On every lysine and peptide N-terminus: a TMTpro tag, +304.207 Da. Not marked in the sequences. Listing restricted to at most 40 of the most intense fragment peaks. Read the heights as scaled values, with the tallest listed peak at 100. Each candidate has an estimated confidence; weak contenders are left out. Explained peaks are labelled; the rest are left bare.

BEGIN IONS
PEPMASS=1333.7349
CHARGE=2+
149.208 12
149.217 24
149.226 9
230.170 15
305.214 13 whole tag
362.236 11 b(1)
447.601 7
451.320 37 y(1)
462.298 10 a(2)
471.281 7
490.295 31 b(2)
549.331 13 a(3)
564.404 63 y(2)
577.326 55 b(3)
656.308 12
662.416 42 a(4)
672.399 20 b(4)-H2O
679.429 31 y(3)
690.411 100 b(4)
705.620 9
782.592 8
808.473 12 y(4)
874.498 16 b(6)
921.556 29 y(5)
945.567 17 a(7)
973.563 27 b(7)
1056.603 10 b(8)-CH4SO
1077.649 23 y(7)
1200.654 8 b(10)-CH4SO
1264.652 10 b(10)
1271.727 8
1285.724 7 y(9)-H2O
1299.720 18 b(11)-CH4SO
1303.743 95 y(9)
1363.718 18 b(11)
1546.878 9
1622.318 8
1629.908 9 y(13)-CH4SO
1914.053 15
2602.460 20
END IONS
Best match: GQSLPSVM(+15.99)GSVPEGVLEDIK (prob. 0.99)
Modified residues: oxidation on M8 | Molecular formula: C104[13C]14H198N24[15N]4O38S | Monoisotopic mass: 2665.4494 Da | Error: +2.2 ppm | Bonds covered: 14 of 19

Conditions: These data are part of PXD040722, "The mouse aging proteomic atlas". The sample under study is from Mus musculus. Conditions of this sample: strain: C57BL/6J; genotype: wild type; mixed in run: ages 6, 15, 24 and 30 months. Cleaved with trypsin. Which instrument? Orbitrap Fusion Lumos.